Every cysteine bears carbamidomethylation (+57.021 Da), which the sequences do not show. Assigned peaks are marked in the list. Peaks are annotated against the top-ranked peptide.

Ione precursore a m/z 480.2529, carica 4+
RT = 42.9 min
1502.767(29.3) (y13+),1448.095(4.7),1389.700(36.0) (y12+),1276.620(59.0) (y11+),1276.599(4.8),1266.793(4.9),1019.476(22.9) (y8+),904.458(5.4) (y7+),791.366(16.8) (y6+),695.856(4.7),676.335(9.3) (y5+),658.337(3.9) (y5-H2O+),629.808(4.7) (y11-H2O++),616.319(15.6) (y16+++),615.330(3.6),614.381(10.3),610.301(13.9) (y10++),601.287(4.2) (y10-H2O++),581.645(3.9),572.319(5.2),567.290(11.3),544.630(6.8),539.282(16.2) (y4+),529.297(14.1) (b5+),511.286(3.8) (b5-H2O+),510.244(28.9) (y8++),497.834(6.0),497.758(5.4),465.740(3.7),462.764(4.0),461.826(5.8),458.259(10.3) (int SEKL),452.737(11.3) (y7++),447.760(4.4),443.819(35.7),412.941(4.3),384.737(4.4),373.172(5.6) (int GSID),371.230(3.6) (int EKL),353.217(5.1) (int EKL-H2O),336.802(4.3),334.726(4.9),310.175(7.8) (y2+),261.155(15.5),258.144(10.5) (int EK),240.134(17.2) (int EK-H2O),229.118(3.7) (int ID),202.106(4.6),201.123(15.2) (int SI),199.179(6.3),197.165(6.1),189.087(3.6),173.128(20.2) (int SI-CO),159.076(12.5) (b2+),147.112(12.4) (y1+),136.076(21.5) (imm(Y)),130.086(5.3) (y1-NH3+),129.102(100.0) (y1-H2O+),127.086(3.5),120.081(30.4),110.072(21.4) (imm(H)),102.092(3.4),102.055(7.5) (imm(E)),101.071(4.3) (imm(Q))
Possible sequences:
#1 ASEKLLGSIDIDHTQYK	99%
Modifications: none
Elemental formula: C84H136N22O29
Monoisotopic mass: 1916.9844 Da
Backbone bonds with an ion: 13 of 16
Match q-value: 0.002
Neutral mass: 1916.982 Da
Order taken from the database: E3-K4, S8-I9, T14-Q15

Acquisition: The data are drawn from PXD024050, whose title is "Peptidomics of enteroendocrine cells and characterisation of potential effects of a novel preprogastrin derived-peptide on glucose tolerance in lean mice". Organism(s): Mus musculus. No digest: the peptides were measured without adding a protease. The mass spectrometer used for acquisition was Q Exactive.